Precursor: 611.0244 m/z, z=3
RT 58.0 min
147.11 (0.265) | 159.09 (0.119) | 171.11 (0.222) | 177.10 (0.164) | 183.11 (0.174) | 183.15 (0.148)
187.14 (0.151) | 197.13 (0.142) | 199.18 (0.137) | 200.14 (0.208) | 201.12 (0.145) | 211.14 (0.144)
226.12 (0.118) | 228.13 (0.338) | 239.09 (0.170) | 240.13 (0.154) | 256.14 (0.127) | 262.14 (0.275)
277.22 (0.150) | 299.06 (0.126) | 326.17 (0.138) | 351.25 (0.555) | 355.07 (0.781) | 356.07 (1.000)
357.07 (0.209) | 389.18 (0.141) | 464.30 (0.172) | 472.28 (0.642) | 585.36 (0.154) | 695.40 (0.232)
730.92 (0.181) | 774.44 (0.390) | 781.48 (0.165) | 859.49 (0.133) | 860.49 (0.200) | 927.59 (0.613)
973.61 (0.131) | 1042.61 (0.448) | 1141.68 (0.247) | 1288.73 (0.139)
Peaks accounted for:
* 147.11 = y1
* 171.11 = b2
* 187.14 = y3²⁺
* 464.30 = y8²⁺
* 695.40 = y12²⁺
* 730.92 = y13²⁺
* 774.44 = y14²⁺
* 859.49 = y16²⁺
* 927.59 = y8
* 1042.61 = y9
* 1141.68 = y10
Peptide call: LGISATFVDPTKLDLIK
Posterior probability: 99%
Close rivals: none close
Mods: none
Formula: C85H143N19O25
Theoretical neutral mass: 1830.0503 Da
Mass error: +0.6 ppm
Backbone bonds with an ion: 10 of 16
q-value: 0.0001
Source protein: cystathionine gamma-lyase (Cth, O97121)
Residues: 120-136
Protein's organism: Drosophila melanogaster
Order taken from the database: T6-F7, P10-D14

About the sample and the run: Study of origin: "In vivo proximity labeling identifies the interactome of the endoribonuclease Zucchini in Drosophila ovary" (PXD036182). The material is from Drosophila melanogaster. Recorded for this sample: material: ovary; genotype: transgenic Zucchini-TurboID; treatment: bait: Zucchini-TurboID; extract: streptavidin-enriched biotinylated peptides. Peptides were produced with trypsin as the protease. MS instrument: Orbitrap Eclipse | fragmentation: HCD.